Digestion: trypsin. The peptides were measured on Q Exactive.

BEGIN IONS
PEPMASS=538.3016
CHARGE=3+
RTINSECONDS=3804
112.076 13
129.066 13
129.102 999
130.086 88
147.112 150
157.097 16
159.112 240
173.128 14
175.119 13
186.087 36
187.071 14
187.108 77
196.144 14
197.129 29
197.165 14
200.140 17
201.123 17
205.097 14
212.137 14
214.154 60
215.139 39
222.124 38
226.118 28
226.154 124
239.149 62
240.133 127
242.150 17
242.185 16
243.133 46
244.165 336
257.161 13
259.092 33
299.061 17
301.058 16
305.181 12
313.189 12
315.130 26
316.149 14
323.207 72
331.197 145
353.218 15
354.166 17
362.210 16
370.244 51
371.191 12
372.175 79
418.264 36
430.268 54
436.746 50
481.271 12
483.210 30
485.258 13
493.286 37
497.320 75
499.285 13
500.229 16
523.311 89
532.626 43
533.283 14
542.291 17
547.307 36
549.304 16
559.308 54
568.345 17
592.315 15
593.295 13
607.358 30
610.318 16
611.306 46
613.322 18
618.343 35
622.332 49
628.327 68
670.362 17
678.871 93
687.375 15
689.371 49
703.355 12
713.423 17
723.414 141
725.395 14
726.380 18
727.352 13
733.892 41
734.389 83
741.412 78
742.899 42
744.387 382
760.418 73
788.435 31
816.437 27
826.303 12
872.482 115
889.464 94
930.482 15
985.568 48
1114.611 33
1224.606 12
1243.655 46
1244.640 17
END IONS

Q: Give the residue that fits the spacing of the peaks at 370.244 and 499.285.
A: A residue mass of 129.043, that of glutamate (E), matches the observed gap of 129.041.

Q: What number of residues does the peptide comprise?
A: It contains 14 residues.

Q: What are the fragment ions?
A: 147.112 -> y(1), 244.165 -> y(2), 331.197 -> y(3), 430.268 -> y(4), 559.308 -> y(5), 687.375 -> y(6), 744.387 -> y(7), 872.482 -> y(8), 436.746 -> y(8)^2, 985.568 -> y(9), 493.286 -> y(9)^2, 1114.611 -> y(10), 1243.655 -> y(11), 622.332 -> y(11)^2, 678.871 -> y(12)^2, 742.899 -> y(13)^2, 257.161 -> b(2), 370.244 -> b(3), 499.285 -> b(4), 628.327 -> b(5), 741.412 -> b(6), 592.315 -> b(10)^2, 733.892 -> b(13)^2, 129.102 -> y(1)-H2O, 130.086 -> y(1)-NH3, 226.154 -> y(2)-H2O, 313.189 -> y(3)-H2O, 157.097 -> y(3)-H2O^2, 726.380 -> y(7)-H2O, 727.352 -> y(7)-NH3, 613.322 -> y(11)-H2O^2, 670.362 -> y(12)-NH3^2, 734.389 -> y(13)-NH3^2, 239.149 -> b(2)-H2O, 240.133 -> b(2)-NH3, 353.218 -> b(3)-NH3, 481.271 -> b(4)-H2O, 610.318 -> b(5)-H2O, 611.306 -> b(5)-NH3, 362.210 -> b(6)-H2O^2, 532.626 -> prec-NH3^3, 159.112 -> VS-CO internal, 186.087 -> GQ internal, 187.108 -> VS internal, 214.154 -> QI-CO internal, 215.139 -> IE-CO internal, 242.150 -> QI internal, 242.185 -> LK internal, 243.133 -> IE internal, 259.092 -> EE internal, 315.130 -> GQE internal, 316.149 -> EVS internal, 354.166 -> IEE-H2O internal, 371.191 -> QIE internal, 372.175 -> IEE internal, 485.258 -> IEEL internal

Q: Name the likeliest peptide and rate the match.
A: KQIEELKGQEVSPK (prob. 99%)